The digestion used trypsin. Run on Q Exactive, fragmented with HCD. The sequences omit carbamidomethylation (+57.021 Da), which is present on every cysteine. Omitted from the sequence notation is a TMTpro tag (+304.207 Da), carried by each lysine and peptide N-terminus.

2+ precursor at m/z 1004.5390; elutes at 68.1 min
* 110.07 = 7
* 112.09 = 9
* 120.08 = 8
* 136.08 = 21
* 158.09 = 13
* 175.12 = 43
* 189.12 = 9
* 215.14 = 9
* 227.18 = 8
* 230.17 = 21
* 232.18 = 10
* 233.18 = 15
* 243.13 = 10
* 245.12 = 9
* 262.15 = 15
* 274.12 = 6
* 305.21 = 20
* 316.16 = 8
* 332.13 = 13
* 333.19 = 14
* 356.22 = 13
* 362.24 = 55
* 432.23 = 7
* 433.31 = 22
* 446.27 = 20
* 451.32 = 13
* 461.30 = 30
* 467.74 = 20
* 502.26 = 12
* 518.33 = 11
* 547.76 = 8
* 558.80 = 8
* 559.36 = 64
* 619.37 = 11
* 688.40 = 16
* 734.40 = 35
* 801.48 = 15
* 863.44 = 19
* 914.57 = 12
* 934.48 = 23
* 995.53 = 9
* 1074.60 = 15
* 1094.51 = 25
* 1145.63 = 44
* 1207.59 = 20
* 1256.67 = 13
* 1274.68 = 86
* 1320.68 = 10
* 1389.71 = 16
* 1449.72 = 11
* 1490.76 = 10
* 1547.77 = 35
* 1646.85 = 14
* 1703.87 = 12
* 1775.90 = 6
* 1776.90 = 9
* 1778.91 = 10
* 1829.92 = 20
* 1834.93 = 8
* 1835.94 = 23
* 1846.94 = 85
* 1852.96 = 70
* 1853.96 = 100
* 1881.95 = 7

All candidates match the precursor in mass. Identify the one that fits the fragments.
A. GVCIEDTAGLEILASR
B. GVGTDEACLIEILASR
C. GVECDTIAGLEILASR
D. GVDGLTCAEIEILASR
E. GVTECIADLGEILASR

B fits best.

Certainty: 0.99
What each peak is: 112.09 immonium R-NH3 | 158.09 y1-NH3 | 175.12 y1 | 215.14 IE-CO internal | 227.18 LI internal | 243.13 IE internal | 245.12 y2-NH3 | 262.15 y2 | 274.12 CL internal | 305.21 intact tag | 316.16 y3-NH3 | 333.19 y3 | 356.22 LIE internal | 362.24 b1 | 433.31 a2 | 446.27 y4 | 461.30 b2 | 518.33 b3 | 559.36 y5 | 619.37 b4 | 688.40 y6 | 734.40 b5 | 801.48 y7 | 863.44 b6 | 914.57 y8 | 934.48 b7 | 995.53 precursor-H2O^2 | 1074.60 y9 | 1094.51 b8 | 1145.63 y10 | 1207.59 b9 | 1256.67 y11-H2O | 1274.68 y11 | 1320.68 b10 | 1389.71 y12 | 1449.72 b11 | 1490.76 y13 | 1547.77 y14 | 1646.85 y15